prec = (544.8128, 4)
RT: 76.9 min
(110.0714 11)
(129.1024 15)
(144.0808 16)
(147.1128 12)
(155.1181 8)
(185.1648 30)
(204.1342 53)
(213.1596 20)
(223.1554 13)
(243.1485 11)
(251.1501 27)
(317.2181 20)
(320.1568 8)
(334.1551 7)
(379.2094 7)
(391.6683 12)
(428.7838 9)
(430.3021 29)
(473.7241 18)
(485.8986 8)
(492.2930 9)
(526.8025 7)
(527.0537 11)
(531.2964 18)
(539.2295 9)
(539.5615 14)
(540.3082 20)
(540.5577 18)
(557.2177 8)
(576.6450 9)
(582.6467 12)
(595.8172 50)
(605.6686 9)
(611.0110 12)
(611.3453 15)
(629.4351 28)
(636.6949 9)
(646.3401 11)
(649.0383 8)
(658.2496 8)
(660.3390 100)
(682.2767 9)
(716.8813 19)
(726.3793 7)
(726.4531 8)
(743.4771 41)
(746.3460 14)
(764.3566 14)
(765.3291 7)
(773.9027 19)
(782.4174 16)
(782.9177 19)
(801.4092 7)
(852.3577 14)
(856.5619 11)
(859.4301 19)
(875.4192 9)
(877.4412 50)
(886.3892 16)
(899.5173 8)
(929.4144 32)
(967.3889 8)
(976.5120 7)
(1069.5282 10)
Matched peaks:
- 251.15: b2 +HL
- 379.21: b3 +Q
- 492.29: b4 +L
- 531.30: b9^2+
- 595.82: b10^2+ +E
- 660.34: b11^2+ +E
- 716.88: b12^2+ +L
- 773.90: b13^2+ +N
- 223.16: a2
- 110.07: imm(H)
Proposed peptide: HLQLAIRNDEELNK(+42.01)LLGR via the M+2 peak [50%]

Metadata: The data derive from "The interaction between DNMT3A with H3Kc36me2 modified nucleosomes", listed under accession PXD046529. Taxonomy: Homo sapiens. Cross-linking mass spectrometry of recombinant DNMT3A1 (residues 1-427) bound to H3Kc36me2-modified nucleosomes, to map the interfaces between the methyltransferase and the nucleosome. All runs come from one cross-linked complex and are repeat injections or replicates, with no condition groups. DNMT3A1(1-427):H3Kc36me2 nucleosome complex cross-linked with EDC/sulfo-NHS, high-MW SDS-PAGE bands excised, trypsin digested, StageTip desalted; EASY-Spray 50 cm C18 nanoLC, Orbitrap Fusion Lumos, DDA, HCD, high/high acquisition. Conditions of this sample: material: recombinant DNMT3A1 (1-427) in complex with H3Kc36me2 nucleosomes; treatment: EDC/sulfo-NHS cross-linking; extract: gel bands above DNMT3A1 1-427, tryptic digest. Protease used: trypsin. The instrument was Orbitrap Fusion Lumos.